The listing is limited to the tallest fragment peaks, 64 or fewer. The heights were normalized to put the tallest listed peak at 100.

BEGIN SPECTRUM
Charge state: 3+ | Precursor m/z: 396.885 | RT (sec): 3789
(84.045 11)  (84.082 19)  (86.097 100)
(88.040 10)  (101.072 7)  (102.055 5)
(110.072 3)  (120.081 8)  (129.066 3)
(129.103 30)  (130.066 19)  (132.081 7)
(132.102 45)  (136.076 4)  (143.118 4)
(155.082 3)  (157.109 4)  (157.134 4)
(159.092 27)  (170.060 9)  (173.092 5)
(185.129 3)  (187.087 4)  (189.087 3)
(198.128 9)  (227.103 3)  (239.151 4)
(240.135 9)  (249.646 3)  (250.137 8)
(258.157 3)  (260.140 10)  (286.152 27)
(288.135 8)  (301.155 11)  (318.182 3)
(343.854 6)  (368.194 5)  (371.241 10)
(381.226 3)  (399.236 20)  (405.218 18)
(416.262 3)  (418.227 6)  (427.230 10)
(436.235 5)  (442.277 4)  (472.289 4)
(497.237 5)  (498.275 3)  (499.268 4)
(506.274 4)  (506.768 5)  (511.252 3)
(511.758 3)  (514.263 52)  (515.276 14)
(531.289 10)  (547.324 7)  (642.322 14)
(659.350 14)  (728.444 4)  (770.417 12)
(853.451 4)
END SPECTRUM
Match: RELDQKTWL (prob. 99%)
Molecular formula: C53H85N15O16
Calculated mass: 1187.6299 Da
Intensity explained: 61%
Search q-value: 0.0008
Protein match: Protein CEBPZOS (CEBPZOS, A8MTT3)
Location: 68-76
Neutral mass: 1187.633 Da
Order not fixed by the main ion series: R1-E2
Explained peaks:
132.102	y1+
318.182	y2+
547.324	y4+
286.152	b2+
399.236	b3+
514.263	b4+
642.322	b5+
770.417	b6+
436.235	b7++
381.226	b3-H2O+
497.237	b4-NH3+
853.451	b7-H2O+
427.230	b7-H2O++
258.157	a2+
371.241	a3+
260.140	int. TW-CO
288.135	int. TW
84.045	E-H2O immonium
84.082	K-NH3 immonium
86.097	L/I immonium
88.040	D immonium
101.072	Q immonium
102.055	E immonium
159.092	W immonium

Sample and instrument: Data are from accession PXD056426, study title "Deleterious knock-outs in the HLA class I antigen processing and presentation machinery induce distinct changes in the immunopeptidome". The sample comes from Homo sapiens. The study examines how knocking out single genes of the HLA class I antigen processing and presentation machinery (B2M, TAP1, TAP2, TAPBP, IRF2, PDIA3, ERAP1, GANAB, SPPL3, CANX, CALR) in isogenic HAP1 cells changes the presented immunopeptidome compared with wild type cells. Three biological replicates per clone were immunoprecipitated for HLA-I peptides and measured by DDA and DIA, alongside shotgun proteomics. Experimental condition: strain: HAP1; material: cultured cells; extract: HLA class I immunopeptides (W6/32 immunoprecipitation). No protease step here; the peptides were measured undigested. Spectra were recorded on Q Exactive HF using HCD fragmentation.